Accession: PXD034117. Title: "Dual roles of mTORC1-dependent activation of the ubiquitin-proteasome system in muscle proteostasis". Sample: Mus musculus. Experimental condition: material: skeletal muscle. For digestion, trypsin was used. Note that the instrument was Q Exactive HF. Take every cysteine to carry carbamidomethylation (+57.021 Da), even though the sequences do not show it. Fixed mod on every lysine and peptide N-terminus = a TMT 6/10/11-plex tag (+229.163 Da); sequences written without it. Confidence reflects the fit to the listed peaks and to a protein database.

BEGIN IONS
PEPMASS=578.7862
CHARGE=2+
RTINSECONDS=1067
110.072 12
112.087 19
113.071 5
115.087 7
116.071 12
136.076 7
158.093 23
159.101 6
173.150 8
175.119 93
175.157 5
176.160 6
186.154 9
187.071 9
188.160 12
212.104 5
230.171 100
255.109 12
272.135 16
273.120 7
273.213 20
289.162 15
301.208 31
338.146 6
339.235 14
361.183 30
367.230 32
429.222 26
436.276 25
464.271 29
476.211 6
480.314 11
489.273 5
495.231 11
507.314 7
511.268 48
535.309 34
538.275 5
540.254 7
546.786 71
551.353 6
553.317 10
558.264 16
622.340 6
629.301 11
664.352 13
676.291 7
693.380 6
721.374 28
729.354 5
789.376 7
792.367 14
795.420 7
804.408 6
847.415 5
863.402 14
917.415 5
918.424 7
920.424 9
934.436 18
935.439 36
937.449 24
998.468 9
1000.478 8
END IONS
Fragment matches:
230.171 → intact tag
175.119 → y1
546.786 → precursor-CH4SO 2+
535.309 → b3
301.208 → b1
464.271 → b2
721.374 → b5
429.222 → y4-CH4SO
436.276 → a2
158.093 → y1-NH3
273.213 → a1
112.087 → imm(R-NH3)
272.135 → y2-NH3
558.264 → y5-CH4SO
289.162 → y2
792.367 → y7-CH4SO
664.352 → b4
629.301 → y6-CH4SO
507.314 → a3
136.076 → imm(Y)
804.408 → b6-CH4SO
338.146 → y6-H2O 2+
693.380 → a5
ID: AYAEGM[+15.9949]NR
Posterior probability: 99%
Next best: none
Error: +2.9 ppm; Bond coverage: 7 of 7; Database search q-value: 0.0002; Protein match: Citrate synthase, mitochondrial (Cs, Q9CZU6); Position in protein: 184-191; Species: Mus musculus; Neutral mass: 1155.558 Da
Likely interfering peptide: HIAEDADR, charge 2, m/z 578.30; its peaks: y3 361.183, y4 476.211, b2 480.314, b3 551.353, y6 676.291, y7 789.376, b5 795.420